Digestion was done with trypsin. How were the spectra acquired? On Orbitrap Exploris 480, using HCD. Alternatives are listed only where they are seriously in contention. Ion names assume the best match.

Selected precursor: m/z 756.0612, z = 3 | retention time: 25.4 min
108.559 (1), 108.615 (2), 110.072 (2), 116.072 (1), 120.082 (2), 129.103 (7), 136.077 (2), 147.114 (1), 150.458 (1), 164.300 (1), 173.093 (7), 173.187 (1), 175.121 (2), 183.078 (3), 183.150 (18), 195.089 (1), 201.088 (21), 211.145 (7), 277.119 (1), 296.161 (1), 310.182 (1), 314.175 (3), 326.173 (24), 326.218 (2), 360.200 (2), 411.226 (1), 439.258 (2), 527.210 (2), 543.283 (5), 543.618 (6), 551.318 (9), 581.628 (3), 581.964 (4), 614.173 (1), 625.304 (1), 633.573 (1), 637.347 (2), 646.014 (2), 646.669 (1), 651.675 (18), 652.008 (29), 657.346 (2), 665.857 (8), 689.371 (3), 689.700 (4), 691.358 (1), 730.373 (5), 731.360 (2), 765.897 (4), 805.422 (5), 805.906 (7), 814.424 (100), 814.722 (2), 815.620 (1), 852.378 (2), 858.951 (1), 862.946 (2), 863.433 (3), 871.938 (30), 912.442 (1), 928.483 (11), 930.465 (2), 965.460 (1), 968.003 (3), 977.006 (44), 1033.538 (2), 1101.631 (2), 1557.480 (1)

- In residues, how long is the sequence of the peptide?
  Residue count: 21.

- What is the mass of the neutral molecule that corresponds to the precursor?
  In daltons, 2265.162, from (m/z − 1.00728) × 3.

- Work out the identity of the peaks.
  175.121 y1+ +R | 360.200 y3+ +GQ | 1101.631 y9+ | 551.318 y9++ | 637.347 y11++ +GD | 665.857 y12++ +G | 730.373 y13++ +E | 765.897 y14++ +A | 814.424 y15++ +P | 871.938 y16++ +D | 928.483 y17++ +I | 977.006 y18++ +P | 651.675 y18+++ | 1033.538 y19++ +L | 689.371 y19+++ | 201.088 b2+ +EA | 314.175 b3+ +L | 411.226 b4+ +P | 657.346 y6-NH3+ | 805.422 y15-H2O++ | 805.906 y15-NH3++ | 862.946 y16-H2O++ | 863.433 y16-NH3++ | 968.003 y18-H2O++ | 183.078 b2-H2O+ | 296.161 b3-H2O+ | 731.360 b14-H2O++ | 173.093 a2+ | 183.150 LP-CO internal | 211.145 LP internal | 326.173 PID internal | 439.258 LPID internal | 527.210 PAEGGD internal | 652.008 y18+++ iso1 | 689.700 y19+++ iso1

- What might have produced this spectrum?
  EALPIDPAEGGDWKLTGRGQR
Probability correct: 0.99
Next best: none found